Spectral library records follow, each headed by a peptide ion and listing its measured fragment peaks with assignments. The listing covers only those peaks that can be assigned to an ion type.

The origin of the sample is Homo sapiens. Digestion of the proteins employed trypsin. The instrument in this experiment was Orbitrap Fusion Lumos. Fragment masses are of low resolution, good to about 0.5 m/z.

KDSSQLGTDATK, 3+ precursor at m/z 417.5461
[129.04,100] y1-H2O+; [147.01,75] y1+
[226.06,30] b2-H2O+; [244.06,35] b2+
[247.95,30] y2+; [303.03,23] a3+
[319.13,26] y3+; [321.13,21] b6-H2O++
[344.11,22] y7-H2O++; [352.97,36] y7++
[434.08,33] y4+; [574.21,28] y6-H2O+
[592.22,39] y6+
Posterior probability: 99%

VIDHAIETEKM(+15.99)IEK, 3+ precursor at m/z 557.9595
[147.00,37] y1+; [185.12,100] a2+
[213.15,25] b2+; [258.07,27] y2-H2O+
[276.03,18] y2+; [389.18,20] y3+
[437.15,31] a4+; [466.15,19] b12+++
[518.14,18] b5-H2O+ or y4-H2O+; [536.10,34] y4+ or b5+
[649.17,21] b6+; [664.17,17] y5+
[730.52,36] y12++; [778.23,20] b7+
Posterior probability: 99%